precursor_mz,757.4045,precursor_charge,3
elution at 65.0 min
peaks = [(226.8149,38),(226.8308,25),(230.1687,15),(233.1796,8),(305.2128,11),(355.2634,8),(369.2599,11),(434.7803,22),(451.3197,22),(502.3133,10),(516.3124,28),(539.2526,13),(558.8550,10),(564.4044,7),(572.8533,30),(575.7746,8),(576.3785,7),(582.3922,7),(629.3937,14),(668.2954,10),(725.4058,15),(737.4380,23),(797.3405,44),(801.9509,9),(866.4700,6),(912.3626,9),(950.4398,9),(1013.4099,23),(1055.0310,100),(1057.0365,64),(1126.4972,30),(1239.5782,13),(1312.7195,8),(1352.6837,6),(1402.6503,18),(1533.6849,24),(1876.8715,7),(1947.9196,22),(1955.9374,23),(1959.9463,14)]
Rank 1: [TMTpro]-K[TMTpro]MYILTDEENSYR
Match probability: 0.99
Mods: a TMTpro tag on the N-terminus and a TMTpro tag on K1
Molecular formula: C88[13C]14H162N20[15N]4O31S
Theoretical neutral mass: 2269.1910 Da
Mass error: +0.3 ppm
Matched intensity: 44%
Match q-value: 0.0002
Source protein: HD-GYP domain-containing protein (Bd1817, Q6MM30)
Location: 54-66
Species: Bdellovibrio bacteriovorus
Residues whose order the peaks leave open: N10-R13
Ion assignments: {"y4": 539.2526, "y5": 668.2954, "y6": 797.3405, "y7": 912.3626, "y8": 1013.4099, "y9": 1126.4972, "y10": 1239.5782, "y11": 1402.6503, "y12": 1533.6849, "b1++": 369.2599, "b2++": 434.7803, "b3++": 516.3124, "b4++": 572.8533, "b5++": 629.3937, "b7++": 737.4380, "b8++": 801.9509, "b9++": 866.4700, "whole tag": 305.2128}

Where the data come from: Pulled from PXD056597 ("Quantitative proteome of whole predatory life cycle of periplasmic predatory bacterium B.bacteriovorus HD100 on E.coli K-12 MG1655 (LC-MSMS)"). Species sampled: Bdellovibrio bacteriovorus HD100. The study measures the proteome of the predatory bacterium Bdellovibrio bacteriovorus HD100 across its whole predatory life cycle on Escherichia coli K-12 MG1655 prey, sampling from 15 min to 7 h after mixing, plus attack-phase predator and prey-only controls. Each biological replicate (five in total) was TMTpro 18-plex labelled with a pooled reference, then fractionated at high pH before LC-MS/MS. Recorded for this sample: strain: HD100 and K-12 MG1655; material: cell pellet; genotype: wild type; medium: Ca/HEPES buffer. Proteins were proteolysed with trypsin. Instrument of acquisition: Orbitrap Fusion Lumos.